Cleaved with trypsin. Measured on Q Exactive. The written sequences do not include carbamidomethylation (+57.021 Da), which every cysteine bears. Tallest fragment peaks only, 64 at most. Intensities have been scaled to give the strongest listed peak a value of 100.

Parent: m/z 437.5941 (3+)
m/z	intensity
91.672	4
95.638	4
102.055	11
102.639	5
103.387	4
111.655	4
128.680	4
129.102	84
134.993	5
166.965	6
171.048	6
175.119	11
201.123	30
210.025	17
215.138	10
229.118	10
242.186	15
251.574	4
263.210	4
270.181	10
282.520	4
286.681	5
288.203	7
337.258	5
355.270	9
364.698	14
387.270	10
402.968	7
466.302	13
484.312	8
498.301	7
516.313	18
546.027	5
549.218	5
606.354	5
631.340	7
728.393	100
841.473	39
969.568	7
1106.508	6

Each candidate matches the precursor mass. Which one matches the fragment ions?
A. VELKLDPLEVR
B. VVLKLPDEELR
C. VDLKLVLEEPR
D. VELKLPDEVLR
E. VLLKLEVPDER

Candidate D, VELKLPDEVLR. The number of matched b and y ions is 8 for A, 3 for B, 2 for C, 11 for D and 2 for E.

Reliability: 99%
Fragment annotation:
728.393 → y6
841.473 → y7
201.123 → a2
516.313 → y4
242.186 → int. LK
364.698 → y6^2
175.119 → y1
102.055 → imm(E)
229.118 → b2
387.270 → y3
355.270 → int. LKL
484.312 → int. ELKL
288.203 → y2
631.340 → y5
969.568 → y8
498.301 → y4-H2O
606.354 → y10^2